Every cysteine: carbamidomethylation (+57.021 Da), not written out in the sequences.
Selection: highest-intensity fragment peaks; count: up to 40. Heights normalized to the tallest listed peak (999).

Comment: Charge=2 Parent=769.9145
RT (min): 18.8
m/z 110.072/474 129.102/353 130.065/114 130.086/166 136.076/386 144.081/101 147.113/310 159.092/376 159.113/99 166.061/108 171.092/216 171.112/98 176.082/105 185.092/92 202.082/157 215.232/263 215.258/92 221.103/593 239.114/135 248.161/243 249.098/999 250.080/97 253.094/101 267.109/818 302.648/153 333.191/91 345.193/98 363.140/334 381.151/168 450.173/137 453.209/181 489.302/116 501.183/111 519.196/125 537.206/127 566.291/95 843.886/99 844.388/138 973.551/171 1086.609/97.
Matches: {"TVDHLANAIDAAVTK": "90%"}
Mods: none; Monoisotopic mass: 1537.8100 Da; Share of listed intensity explained: 23%; Cleavages seen: 5 of 14; Organism: Brachypodium distachyon; Stretches of unproven order: T1-H4, A6-D10, A11-V13
Peak identities:
147.113	y1
248.161	y2
489.302	y5
1086.609	y11
453.209	b4
566.291	b5
129.102	y1-H2O
130.086	y1-NH3
110.072	imm(H)

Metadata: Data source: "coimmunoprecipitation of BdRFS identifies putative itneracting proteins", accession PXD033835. Sample from Brachypodium distachyon. Sample conditions: material: leaf; health: healthy; extract: co-immunoprecipitation eluate, in-gel trypsin digest. Proteolysis was carried out with trypsin. Measured on Q Exactive HF (HCD).